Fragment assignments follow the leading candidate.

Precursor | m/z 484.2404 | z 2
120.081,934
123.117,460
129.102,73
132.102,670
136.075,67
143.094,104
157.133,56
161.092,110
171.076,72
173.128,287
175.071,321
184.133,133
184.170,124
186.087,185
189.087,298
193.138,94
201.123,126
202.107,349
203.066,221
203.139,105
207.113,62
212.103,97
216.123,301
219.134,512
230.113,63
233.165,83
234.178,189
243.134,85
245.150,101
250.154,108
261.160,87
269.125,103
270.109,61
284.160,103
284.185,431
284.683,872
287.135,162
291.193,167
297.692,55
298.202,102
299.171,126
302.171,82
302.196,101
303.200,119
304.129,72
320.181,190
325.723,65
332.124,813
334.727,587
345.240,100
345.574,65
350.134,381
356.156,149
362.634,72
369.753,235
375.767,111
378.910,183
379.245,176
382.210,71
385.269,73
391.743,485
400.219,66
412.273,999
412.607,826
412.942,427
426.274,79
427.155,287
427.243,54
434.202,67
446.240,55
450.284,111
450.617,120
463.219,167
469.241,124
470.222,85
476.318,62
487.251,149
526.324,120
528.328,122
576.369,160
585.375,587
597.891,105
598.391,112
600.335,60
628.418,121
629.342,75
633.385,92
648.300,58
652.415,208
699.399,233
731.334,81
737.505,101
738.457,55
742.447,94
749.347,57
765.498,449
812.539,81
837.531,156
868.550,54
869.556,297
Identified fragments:
| m/z | ion |
|---|---|
| 132.10 | y(1) +I |
| 219.13 | y(2) +S |
| 320.18 | y(3) +T |
| 203.07 | b(2) +DS |
| 350.13 | b(3) +F |
| 463.22 | b(4) +L |
| 648.30 | b(6) +GQ |
| 749.35 | b(7) +T |
| 201.12 | y(2)-H2O |
| 302.17 | y(3)-H2O |
| 487.25 | y(5)-H2O |
| 600.34 | y(6)-H2O |
| 332.12 | b(3)-H2O |
| 731.33 | b(7)-H2O |
| 175.07 | a(2) |
| 269.13 | int(GQT-H2O) |
| 287.14 | int(GQT) |
| 299.17 | int(LGQ) |
| 400.22 | int(LGQT) |
| 446.24 | int(FLGQ) |
| 120.08 | immonium F |
Possible peptides:
1) DSFLGQTSI (99%)
Modified residues: none
Calculated monoisotopic mass: 966.4658 Da
Intensity explained: 27%
Protein match: SEC23-interacting protein (SEC23IP, Q9Y6Y8)
Residues: 64-72
Neutral mass: 966.466 Da

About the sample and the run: Organism: Homo sapiens. The peptides under study were measured in the absence of a protease digestion step. Data were collected with HCD fragmentation on Orbitrap Fusion Lumos.